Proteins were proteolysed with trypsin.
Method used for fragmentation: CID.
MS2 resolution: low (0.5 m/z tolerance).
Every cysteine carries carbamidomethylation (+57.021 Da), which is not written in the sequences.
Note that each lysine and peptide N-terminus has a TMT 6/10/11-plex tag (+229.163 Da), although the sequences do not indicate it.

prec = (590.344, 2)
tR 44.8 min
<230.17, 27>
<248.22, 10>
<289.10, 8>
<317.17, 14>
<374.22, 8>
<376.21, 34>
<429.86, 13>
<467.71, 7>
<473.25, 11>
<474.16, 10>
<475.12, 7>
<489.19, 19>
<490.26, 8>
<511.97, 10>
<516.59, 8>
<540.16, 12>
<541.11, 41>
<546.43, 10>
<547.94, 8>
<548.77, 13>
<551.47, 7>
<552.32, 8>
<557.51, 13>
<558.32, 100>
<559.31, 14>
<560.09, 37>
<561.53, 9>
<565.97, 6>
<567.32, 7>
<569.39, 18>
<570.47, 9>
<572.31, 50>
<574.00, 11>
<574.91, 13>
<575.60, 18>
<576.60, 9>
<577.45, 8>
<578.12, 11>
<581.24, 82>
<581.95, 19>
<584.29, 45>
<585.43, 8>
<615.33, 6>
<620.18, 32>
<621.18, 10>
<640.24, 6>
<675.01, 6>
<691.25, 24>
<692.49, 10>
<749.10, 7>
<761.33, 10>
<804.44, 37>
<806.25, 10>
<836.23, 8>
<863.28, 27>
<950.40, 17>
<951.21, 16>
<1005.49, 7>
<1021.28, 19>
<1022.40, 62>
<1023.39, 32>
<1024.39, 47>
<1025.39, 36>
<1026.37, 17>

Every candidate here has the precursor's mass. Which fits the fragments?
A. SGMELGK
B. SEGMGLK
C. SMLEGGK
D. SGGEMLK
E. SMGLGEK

Option D. How many b and y ions does each candidate match? 8 for A, 7 for B, 6 for C, 11 for D and 5 for E.

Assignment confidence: 99%
Annotation: 289.10: a(1); 317.17: b(1); 374.22: b(2); 376.21: y(1); 489.19: y(2); 490.26: y(2) M+1; 560.09: b(4); 581.24: precursor-H2O++; 620.18: y(3); 621.18: y(3) M+1; 691.25: b(5); 749.10: y(4); 804.44: b(6); 806.25: y(5); 863.28: y(6)